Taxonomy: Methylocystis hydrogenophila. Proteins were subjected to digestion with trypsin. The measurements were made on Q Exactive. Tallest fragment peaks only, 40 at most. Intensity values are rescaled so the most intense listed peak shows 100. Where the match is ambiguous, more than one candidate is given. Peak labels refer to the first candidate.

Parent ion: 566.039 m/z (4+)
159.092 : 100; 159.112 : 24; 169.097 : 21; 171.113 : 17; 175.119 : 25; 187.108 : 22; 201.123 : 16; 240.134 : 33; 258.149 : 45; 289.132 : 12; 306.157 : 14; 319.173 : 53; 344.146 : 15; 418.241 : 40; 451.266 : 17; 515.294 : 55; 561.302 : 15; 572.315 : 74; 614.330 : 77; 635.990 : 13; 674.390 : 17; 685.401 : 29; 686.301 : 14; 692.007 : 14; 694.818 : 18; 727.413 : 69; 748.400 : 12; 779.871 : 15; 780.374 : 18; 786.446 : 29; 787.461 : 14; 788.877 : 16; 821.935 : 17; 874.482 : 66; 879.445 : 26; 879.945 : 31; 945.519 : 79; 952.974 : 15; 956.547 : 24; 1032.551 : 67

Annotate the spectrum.
175.119 y1 | 319.173 y3 | 418.241 y4 | 515.294 y5 | 258.149 y5++ | 572.315 y6 | 685.401 y7 | 786.446 y8 | 956.547 y10 | 748.400 y15++ | 821.935 y16++ | 879.445 y17++ | 952.974 y18++ | 171.113 b2 | 788.877 b14++ | 779.871 b14-H2O++ | 159.112 internal VS-CO | 169.097 internal VS-H2O | 187.108 internal VS | 159.092 imm. W | 780.374 b14-H2O++ M+1 | 879.945 y17++ M+1

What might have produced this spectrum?
1) GLWFDFGHAHHGLTLGPVSGR (very strong, 99%)

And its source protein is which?
Oxidoreductase (LMG27198_06500, A0A9W6LQN8, Methylocystis echinoides), residues 370 to 390; it is shared, with other genes numbering 2.

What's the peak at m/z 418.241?
The signal at m/z 418.241 is annotated y4: the last 4 residues (VSGR), charge 1+.